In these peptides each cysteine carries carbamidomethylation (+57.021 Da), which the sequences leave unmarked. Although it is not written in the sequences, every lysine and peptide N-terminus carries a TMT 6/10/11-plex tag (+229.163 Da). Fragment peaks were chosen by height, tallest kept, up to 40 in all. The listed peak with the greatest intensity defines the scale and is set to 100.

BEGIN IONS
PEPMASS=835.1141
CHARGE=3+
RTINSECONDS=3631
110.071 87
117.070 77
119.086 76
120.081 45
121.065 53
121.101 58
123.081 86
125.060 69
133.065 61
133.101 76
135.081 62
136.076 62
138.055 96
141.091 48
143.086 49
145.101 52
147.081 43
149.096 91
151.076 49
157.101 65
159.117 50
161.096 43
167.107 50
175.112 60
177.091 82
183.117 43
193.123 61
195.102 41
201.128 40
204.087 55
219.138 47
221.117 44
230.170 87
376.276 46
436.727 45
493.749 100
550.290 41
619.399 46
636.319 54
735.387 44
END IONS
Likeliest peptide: QYDVHNLYGYSMAIATAK - 90%
Molecular formula: C108[13C]8H177N25[15N]2O32S | Calculated monoisotopic mass: 2502.2983 Da | Precursor error: +8.9 ppm | Intensity explained: 26% | Residues whose order the peaks leave open: Q1-D3, Y8-I14, A15-A17
Peaks accounted for:
y1	376.276
y4	619.399
b3	636.319
b4	735.387
b5 2+	436.727
b6 2+	493.749
b7 2+	550.290
immonium H	110.071
immonium Y	136.076
cleaved tag	230.170

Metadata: The specimen is from Mus musculus. Recorded for this sample: strain: C57BL/6N; material: small intestine; extract: glycopeptide enriched (ZIC-HILIC); sex: 5 male and 5 female mice plus pooled reference in one TMT set. Digest: trypsin. Fragment spectra were generated by HCD and measured on Orbitrap Exploris 240.